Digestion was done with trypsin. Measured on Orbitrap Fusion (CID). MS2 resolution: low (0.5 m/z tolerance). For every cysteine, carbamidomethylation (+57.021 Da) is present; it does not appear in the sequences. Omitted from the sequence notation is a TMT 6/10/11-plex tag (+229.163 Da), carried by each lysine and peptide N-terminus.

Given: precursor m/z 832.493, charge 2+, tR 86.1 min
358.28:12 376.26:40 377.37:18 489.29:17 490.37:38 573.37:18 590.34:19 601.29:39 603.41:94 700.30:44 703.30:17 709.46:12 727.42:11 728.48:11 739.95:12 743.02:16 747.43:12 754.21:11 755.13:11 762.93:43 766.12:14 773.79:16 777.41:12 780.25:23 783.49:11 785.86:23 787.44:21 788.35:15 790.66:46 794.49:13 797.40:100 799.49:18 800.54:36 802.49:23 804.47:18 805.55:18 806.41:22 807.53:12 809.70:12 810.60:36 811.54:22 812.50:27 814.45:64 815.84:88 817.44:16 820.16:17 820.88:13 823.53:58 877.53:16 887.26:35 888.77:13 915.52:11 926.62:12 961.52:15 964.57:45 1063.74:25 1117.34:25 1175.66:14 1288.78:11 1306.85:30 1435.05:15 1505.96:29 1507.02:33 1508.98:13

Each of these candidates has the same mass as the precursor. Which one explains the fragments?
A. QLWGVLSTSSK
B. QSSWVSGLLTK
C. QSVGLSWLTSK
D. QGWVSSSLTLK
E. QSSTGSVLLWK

D

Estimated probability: 99%
Fragment ions: 358.28 (b1 or y1-H2O); 376.26 (y1); 489.29 (y2); 573.37 (a3 or y3-NH3); 590.34 (y3); 601.29 (b3); 700.30 (b4); 703.30 (y4); 787.44 (b5); 790.66 (y5); 823.53 (precursor-H2O++); 877.53 (y6); 961.52 (b7); 964.57 (y7); 1063.74 (y8); 1175.66 (b9); 1288.78 (b10); 1306.85 (y10)